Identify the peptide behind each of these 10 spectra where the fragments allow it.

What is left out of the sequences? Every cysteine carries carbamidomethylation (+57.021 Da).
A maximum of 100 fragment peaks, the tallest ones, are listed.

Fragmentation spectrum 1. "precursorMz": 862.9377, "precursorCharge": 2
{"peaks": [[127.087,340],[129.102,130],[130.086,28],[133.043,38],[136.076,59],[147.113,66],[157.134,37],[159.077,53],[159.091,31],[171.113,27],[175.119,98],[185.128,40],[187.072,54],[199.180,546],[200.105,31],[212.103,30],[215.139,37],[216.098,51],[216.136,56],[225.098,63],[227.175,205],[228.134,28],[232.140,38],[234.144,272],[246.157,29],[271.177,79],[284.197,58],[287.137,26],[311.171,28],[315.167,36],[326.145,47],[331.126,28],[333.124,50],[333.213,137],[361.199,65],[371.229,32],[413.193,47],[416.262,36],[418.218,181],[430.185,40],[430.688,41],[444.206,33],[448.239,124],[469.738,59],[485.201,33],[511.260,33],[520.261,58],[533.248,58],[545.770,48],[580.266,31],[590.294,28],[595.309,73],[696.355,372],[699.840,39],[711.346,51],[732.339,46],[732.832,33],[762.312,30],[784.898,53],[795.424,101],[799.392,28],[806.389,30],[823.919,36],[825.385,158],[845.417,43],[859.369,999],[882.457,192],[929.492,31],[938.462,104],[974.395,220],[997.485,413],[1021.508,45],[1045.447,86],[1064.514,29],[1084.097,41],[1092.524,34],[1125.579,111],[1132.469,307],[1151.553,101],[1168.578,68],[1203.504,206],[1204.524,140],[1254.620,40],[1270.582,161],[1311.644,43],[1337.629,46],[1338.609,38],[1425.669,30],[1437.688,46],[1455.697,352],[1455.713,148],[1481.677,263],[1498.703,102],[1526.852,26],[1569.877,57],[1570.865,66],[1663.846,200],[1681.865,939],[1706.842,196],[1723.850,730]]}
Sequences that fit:
1) LIGSGEK[+43.0058]DSVTFDVSK 90%
What each peak is:
129.102  y1-18
130.086  y1-17
147.113  y1
199.180  a2
216.136  y2-18
227.175  b2
234.144  y2
284.197  b3
315.167  int. IGSG
331.126  int. GSGE
333.213  y3
371.229  b4
448.239  y4
595.309  y5
696.355  y6
795.424  y7
806.389  y15(2+)
882.457  y8
997.485  y9
1151.553  y10-17
1168.578  y10
1337.629  y12-17
1481.677  y14-17
1498.703  y14

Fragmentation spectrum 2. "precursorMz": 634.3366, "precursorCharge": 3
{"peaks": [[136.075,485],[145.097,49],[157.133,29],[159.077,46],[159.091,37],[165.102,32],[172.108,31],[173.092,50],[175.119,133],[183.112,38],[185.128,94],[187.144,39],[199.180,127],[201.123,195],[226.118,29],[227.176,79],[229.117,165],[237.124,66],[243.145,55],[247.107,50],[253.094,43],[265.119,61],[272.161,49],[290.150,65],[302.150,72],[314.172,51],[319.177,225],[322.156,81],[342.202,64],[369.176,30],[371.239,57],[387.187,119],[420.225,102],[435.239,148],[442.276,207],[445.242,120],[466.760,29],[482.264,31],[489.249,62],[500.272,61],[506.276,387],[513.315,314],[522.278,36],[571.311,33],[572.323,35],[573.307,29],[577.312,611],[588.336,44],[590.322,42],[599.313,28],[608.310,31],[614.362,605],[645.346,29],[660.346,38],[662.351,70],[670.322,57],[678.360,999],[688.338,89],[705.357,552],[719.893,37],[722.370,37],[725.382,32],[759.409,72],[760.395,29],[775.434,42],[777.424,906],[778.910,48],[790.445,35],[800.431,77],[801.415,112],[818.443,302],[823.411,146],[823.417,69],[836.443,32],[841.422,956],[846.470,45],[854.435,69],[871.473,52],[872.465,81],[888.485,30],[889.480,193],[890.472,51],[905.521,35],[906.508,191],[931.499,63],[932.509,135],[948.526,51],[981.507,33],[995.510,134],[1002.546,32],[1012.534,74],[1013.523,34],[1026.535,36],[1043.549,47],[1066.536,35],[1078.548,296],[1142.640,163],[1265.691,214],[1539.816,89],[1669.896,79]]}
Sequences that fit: unidentified

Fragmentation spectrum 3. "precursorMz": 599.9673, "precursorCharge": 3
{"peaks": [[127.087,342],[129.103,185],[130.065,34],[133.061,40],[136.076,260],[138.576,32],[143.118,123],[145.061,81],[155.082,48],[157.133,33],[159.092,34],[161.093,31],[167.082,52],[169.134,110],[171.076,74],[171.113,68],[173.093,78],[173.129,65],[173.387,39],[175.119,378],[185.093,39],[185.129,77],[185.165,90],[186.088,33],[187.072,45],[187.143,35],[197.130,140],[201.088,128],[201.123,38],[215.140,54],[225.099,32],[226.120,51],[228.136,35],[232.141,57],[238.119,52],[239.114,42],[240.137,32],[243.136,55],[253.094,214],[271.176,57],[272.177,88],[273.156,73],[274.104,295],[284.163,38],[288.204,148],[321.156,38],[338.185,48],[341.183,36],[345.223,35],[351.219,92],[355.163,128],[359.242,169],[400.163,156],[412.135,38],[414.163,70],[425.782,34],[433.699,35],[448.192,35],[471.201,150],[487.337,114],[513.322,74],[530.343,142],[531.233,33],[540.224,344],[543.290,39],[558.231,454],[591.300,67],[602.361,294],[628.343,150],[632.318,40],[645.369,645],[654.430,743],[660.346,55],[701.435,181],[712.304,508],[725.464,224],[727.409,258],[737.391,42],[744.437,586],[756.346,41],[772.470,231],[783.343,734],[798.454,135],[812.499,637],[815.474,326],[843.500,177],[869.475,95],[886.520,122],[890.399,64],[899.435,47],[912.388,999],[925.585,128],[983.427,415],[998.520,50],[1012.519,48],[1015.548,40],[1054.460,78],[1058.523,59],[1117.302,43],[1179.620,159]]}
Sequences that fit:
1) DHFASPGAEAAVDK[+43.0058]ALR 90%
What each peak is:
127.087  int. PG-28
143.118  int. AV-28
155.082  int. PG
157.133  int. AL-28
167.082  int. SP-18
171.113  int. AV
173.093  int. AE-28
175.119  y1
185.093  int. SP
185.129  int. AL
201.088  int. AE
225.099  a2
226.120  int. PGA
253.094  b2
271.176  y2-17
288.204  y2
355.163  int. PGAE
359.242  y3
400.163  b3
471.201  b4
530.343  y4
540.224  b5-18
558.231  b5
628.343  y5-17
645.369  y5
712.304  b7
727.409  y6-17
744.437  y6
783.343  b8
798.454  y7-17
815.474  y7
886.520  y8
912.388  b9
983.427  b10
998.520  y9-17
1015.548  y9
1054.460  b11

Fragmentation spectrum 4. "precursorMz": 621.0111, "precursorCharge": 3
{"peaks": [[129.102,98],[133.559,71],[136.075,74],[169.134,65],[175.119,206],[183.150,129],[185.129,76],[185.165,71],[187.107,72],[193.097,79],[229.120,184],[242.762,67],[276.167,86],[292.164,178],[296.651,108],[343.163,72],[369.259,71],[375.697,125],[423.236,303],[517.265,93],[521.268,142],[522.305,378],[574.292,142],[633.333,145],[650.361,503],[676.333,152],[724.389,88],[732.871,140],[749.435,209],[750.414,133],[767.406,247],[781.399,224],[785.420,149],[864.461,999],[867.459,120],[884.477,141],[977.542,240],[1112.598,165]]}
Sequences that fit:
1) [+43.0058]-VPTGTKGTVIDVQVFTR 70%
2) VPTGTK[+43.0058]GTVIDVQVFTR 15%
What each peak is under the best match:
175.119  y1
229.120  int. ID
276.167  y2
343.163  int. DVQ
423.236  y3
522.305  y4
633.333  y5-17
650.361  y5
749.435  y6
767.406  b8-18
785.420  b8
864.461  y7
867.459  b9-17
884.477  b9
977.542  y8
1112.598  b11

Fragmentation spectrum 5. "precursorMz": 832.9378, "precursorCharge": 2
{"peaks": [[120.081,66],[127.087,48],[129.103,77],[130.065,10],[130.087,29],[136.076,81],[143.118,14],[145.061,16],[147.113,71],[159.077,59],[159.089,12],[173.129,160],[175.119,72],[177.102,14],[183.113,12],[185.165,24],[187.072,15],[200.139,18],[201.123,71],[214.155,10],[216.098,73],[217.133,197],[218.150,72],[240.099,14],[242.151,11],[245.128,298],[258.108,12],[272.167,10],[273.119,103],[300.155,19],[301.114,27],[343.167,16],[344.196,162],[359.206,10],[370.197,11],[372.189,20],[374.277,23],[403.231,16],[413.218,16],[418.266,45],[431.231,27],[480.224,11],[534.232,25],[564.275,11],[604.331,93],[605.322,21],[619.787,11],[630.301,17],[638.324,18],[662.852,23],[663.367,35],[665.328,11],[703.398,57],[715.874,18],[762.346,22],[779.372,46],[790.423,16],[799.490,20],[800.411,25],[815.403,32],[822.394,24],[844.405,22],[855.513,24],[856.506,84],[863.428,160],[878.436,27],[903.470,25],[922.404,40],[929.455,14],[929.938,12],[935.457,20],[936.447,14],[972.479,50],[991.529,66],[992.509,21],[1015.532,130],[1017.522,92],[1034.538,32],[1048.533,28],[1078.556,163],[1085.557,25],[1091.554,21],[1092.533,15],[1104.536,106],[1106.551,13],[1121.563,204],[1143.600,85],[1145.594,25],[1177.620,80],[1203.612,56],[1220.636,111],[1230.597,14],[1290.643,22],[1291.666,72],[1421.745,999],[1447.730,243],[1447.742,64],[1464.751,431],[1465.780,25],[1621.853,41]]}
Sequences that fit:
1) TVPFVSK[+43.0058]CVGESLAK 85%
What each peak is:
120.081  imm F
129.103  y1-18
130.087  y1-17
147.113  y1
173.129  a2
183.113  b2-18
200.139  y2-18
201.123  b2
218.150  y2
344.196  int. VPF
418.266  y4
431.231  int. PFVS
604.331  y6
703.398  y7
863.428  y8
1034.538  y9
1104.536  y10-17
1121.563  y10
1203.612  y11-17
1220.636  y11
1447.730  b13
1464.751  y13

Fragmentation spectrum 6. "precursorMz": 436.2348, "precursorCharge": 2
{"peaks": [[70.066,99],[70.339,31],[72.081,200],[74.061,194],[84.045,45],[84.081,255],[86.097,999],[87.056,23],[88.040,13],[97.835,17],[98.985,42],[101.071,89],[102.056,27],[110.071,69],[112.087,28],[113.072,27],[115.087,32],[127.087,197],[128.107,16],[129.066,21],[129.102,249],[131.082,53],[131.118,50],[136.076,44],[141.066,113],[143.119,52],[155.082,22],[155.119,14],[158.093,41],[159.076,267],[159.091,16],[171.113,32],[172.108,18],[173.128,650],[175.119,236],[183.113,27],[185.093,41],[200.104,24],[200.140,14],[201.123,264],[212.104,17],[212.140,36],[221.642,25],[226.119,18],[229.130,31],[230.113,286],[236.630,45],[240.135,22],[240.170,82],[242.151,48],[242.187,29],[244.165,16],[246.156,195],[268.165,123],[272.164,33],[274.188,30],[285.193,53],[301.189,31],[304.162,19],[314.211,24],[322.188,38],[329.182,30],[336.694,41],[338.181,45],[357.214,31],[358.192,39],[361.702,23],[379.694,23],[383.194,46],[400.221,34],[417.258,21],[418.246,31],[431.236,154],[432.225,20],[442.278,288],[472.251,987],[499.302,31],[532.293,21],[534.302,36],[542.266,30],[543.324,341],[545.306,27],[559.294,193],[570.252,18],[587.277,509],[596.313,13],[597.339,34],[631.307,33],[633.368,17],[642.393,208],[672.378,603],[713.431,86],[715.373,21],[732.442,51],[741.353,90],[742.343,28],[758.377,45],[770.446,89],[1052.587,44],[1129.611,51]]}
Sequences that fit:
1) LK[+43.0058]DPEAR 90%
What each peak is:
70.066  imm P
84.045  imm E-18
86.097  imm L/I
88.040  imm D
102.056  imm E
112.087  imm R-17
158.093  y1-17
175.119  y1
229.130  y2-17
236.630  y4(2+)
240.135  b4-18(2+)
246.156  y2
268.165  b2-17
285.193  b2
379.694  y6(2+)
383.194  b3-17
400.221  b3
472.251  y4
570.252  y5-17
587.277  y5
741.353  y6-17
758.377  y6

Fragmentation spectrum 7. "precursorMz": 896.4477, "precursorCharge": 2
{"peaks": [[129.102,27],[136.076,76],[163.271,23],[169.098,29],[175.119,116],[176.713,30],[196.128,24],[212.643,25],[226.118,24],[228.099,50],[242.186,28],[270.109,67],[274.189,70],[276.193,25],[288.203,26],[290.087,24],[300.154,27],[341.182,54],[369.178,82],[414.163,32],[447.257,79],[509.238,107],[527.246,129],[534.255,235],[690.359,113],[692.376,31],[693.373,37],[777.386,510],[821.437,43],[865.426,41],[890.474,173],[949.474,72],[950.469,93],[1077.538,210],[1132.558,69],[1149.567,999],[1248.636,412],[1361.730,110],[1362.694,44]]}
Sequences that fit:
1) TGNGTLVAQEQ[+0.9840]FEQLR 50%
2) TGNGTLVAQEQFEQ[+0.9840]LR 30%
What each peak is under the best match:
175.119  y1
288.203  y2
414.163  b5-17
527.246  b6-17
692.376  y5
821.437  y6
950.469  y7
1132.558  y9-17
1149.567  y9
1248.636  y10
1361.730  y11

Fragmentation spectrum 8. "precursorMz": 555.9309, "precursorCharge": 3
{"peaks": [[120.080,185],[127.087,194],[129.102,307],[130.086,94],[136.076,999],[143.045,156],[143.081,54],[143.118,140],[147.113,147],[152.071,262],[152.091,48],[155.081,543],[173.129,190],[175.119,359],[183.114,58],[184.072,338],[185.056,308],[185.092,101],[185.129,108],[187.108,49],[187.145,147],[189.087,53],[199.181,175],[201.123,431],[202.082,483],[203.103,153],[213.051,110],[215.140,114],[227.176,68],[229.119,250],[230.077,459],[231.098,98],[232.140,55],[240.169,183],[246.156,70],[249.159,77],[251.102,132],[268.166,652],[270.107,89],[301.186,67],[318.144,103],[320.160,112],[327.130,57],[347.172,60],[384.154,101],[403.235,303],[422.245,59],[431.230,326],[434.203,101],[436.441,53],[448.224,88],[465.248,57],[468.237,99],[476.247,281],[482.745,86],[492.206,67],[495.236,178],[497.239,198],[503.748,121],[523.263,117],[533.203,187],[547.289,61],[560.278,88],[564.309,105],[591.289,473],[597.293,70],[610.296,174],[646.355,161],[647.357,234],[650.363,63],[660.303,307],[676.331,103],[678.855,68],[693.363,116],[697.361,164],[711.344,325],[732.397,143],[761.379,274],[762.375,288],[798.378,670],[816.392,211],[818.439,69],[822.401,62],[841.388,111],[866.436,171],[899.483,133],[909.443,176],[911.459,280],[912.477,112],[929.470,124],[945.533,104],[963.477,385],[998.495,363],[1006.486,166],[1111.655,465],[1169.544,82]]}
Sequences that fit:
1) NDPGIYPSEEVM[+15.9949]K[+43.0058]K 90%
What each peak is:
129.102  y1-18
130.086  y1-17
136.076  imm Y
147.113  y1
202.082  a2
213.051  b2-17
230.077  b2
268.166  int. PGI
270.107  int. DPG
301.186  y2-17
327.130  b3
384.154  b4
431.230  int. PGIY
448.224  y3-17
465.248  y3
495.236  y8-17(2+)
497.239  b5
503.748  y8(2+)
547.289  y4-17
564.309  y4
660.303  b6
676.331  y5-17
693.363  y5
822.401  y6
909.443  y7
1006.486  y8
1169.544  y9

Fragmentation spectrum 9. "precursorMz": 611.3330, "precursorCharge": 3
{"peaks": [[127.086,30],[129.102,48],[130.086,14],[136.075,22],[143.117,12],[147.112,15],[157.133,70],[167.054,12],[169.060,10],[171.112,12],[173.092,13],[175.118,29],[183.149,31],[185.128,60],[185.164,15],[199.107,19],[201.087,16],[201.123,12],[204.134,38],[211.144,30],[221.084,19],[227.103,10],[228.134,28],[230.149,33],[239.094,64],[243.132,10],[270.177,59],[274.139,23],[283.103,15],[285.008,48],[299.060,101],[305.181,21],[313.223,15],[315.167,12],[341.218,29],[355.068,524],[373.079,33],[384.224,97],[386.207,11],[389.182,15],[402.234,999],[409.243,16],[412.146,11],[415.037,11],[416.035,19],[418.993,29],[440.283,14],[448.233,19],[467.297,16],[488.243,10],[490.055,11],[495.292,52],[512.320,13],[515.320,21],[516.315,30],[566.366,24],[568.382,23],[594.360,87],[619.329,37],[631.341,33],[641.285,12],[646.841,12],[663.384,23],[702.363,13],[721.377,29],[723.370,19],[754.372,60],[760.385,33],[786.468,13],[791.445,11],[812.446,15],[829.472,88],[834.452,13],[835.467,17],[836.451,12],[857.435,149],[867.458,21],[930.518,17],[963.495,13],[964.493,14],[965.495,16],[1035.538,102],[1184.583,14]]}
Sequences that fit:
1) GVIVQYGGQTPLK[+43.0058]LCR 40%
What each peak is:
129.102  a2
136.075  imm Y
175.118  y1
270.177  b3
448.233  y3
619.329  y4
723.370  y12-18(2+)
812.446  y6-17
829.472  y6
930.518  y7

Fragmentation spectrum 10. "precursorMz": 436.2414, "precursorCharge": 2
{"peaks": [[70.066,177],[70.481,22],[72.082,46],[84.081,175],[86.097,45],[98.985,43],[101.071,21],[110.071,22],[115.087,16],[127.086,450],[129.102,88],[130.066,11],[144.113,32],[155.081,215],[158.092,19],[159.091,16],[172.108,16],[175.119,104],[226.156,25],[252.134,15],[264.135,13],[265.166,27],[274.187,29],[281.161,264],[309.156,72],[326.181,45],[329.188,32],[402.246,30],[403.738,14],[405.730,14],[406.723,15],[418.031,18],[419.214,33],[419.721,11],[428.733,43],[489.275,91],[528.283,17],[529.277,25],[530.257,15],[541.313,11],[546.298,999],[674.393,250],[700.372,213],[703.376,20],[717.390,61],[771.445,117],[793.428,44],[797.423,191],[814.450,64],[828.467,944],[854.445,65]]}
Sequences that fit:
1) GPK[+43.0058]GSQVR 90%
What each peak is:
70.066  imm P
72.082  imm V
101.071  imm Q
127.086  a2
155.081  b2
158.092  y1-17
175.119  y1
274.187  y2
309.156  b3-17
326.181  b3
402.246  y3
489.275  y4
528.283  y5-18
529.277  y5-17
546.298  y5
700.372  y6-17
797.423  y7-17
814.450  y7

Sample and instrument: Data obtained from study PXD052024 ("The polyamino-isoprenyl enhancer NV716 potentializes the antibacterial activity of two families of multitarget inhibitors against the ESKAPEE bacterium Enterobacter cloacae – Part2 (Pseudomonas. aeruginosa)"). The sample under study is from Pseudomonas aeruginosa BWHPSA046. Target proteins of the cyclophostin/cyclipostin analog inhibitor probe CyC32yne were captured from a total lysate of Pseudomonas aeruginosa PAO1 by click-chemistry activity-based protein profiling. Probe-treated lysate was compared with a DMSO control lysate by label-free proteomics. The protease used was trypsin. Spectra were acquired on Q Exactive Plus. Fragment m/z values are singly charged equivalents where a charge could be assigned, and as recorded otherwise.